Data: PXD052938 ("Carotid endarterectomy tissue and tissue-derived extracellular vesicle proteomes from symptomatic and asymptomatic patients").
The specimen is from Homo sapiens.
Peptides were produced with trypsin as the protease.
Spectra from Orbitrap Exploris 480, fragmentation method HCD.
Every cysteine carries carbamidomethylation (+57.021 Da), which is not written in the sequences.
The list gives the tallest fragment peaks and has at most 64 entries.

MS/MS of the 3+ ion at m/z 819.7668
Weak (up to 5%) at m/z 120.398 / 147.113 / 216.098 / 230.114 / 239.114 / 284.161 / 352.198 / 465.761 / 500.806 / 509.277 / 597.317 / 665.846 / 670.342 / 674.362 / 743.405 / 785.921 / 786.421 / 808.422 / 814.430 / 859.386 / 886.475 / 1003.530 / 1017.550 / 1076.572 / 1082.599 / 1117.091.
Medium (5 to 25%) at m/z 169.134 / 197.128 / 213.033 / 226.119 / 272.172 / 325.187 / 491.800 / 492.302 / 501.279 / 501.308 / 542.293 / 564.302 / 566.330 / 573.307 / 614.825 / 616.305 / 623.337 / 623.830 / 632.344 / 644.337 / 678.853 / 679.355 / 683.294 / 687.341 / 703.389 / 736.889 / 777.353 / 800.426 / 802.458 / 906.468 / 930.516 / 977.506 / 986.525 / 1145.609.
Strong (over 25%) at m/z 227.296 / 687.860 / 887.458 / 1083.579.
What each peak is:
687.860	b(12)++
614.825	b(11)-H2O++
226.119	b(2)
501.279	y(4)
679.355	b(12)-H2O++ isotope
678.853	b(12)-H2O++
930.516	b(8)
802.458	b(7)
623.830	b(11)++
1145.609	b(10)
703.389	b(6)
272.172	y(2)
325.187	b(3)
564.302	b(10)-H2O++
566.330	b(5)
573.307	b(10)++
465.761	b(8)++
1017.550	b(9)
284.161	internal PVS
352.198	b(6)++
509.277	b(9)++
786.421	b(14)++ isotope
886.475	y(8)
1082.599	y(10)
785.921	b(14)++
Sequences that fit:
1) PQVQLHVQSQTQPVSLANTQPR with an M+1 precursor 0.90
Modified residues: none
Molecular formula: C105H174N34O34
Theoretical neutral mass: 2455.2932 Da
Precursor neutral mass: 2456.279 Da (M+1 peak)
Stretches of unproven order: P1-Q2, Q4-L5, P13-V14, S15-N18, T19-Q20, P21-R22